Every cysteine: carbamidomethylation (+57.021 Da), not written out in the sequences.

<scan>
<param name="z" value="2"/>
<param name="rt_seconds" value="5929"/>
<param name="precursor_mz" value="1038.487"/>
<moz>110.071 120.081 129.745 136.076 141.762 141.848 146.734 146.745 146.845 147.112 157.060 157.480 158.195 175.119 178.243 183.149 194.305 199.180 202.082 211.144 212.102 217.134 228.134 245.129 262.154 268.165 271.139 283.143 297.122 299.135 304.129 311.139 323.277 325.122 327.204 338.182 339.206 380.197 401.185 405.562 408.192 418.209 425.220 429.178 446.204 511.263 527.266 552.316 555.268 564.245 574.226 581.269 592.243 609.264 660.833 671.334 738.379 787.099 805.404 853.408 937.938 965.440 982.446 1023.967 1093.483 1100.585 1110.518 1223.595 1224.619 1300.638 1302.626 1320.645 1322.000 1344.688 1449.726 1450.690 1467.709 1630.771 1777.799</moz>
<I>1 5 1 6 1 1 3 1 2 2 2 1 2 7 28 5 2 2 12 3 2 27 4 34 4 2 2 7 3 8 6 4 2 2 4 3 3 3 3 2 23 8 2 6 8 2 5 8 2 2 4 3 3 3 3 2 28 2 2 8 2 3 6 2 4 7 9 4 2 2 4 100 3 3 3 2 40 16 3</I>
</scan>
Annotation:
- 175.119: y1 +R
- 338.182: y2 +Y
- 552.316: y4 +TI
- 738.379: y6 +GE
- 853.408: y7 +N(deam)
- 982.446: y8 +E
- 1110.518: y9 +Q
- 1320.645: y11 +PI
- 660.833: y11²⁺
- 1467.709: y12 +F
- 1630.771: y13 +Y
- 937.938: y15²⁺ +PF
- 202.082: b2 +SN
- 299.135: b3 +P
- 446.204: b4 +F
- 609.264: b5 +Y
- 1093.483: y9-NH3
- 1302.626: y11-H2O
- 1449.726: y12-H2O
- 1450.690: y12-NH3
- 429.178: b4-NH3
- 592.243: b5-NH3
- 271.139: a3
- 418.209: a4
- 581.269: a5
- 183.149: int PI-CO
- 211.144: int PI
- 212.102: int NP
- 217.134: int PF-CO
- 245.129: int PF
- 283.143: int FY-CO
- 311.139: int FY
- 339.206: int PIQ
- 408.192: int PFY
- 120.081: imm(F)
- 136.076: imm(Y)
Assignment: SNPFYFPIQEN(deam)GETIYR
Estimated probability: 0.99
PTMs: deamidation on N11; Formula: C96H134N22O30; Calculated monoisotopic mass: 2074.9636 Da; Bonds covered: 12 of 16; Residues the ladder does not order: S1-N2, P7-I8, G12-E13, T14-I15

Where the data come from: The sample derives from Moorella thermoacetica ATCC 39073. The sample: strain: ATCC 39073. Enzyme used for proteolysis: trypsin. Acquisition details: instrument Orbitrap Fusion Lumos, fragmentation HCD.